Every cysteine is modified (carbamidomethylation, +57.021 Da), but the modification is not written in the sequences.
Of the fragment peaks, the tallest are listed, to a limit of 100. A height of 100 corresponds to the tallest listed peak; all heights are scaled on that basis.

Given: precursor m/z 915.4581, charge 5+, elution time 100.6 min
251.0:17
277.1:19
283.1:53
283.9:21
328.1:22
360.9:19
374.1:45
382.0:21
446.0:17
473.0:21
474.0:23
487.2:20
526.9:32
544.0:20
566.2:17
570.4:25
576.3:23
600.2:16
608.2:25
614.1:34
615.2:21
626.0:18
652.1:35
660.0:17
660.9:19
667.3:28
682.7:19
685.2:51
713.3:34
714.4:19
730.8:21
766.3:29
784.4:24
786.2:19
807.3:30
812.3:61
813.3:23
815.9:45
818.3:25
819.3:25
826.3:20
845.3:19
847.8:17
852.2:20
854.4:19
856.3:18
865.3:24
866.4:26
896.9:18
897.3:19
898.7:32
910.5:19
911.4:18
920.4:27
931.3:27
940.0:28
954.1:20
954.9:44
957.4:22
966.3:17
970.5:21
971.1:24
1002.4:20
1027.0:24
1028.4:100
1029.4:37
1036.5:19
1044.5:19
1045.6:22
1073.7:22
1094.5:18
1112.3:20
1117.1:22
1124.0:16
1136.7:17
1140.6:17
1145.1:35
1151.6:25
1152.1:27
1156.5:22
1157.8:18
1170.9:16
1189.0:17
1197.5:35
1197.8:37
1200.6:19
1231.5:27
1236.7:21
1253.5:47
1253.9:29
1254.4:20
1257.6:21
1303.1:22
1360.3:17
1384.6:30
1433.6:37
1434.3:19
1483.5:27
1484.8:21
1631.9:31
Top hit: LHT[Formyl]DAFVPGQPFELQFLVLENEYQVFVNNKPICQFAHR - 75%; else something else - 25%
Peak annotations:
mz,ion
1028.4,y8
812.3,b7
1253.5,y20^2
815.9,y13^2
1029.4,y8 iso1
1433.6,y23^2
1197.5,y19^2
713.3,b6
1384.6,y11
931.3,y7
1483.5,y12
818.3,y6
813.3,b7 iso1
1303.1,y21^2
1156.5,y9
714.4,b6 iso1
1094.5,b10
566.2,b5
966.3,b9
251.0,b2

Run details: The digest was prepared with trypsin. The data were collected using HCD fragmentation. Fragment m/z values are accurate only to about 0.5.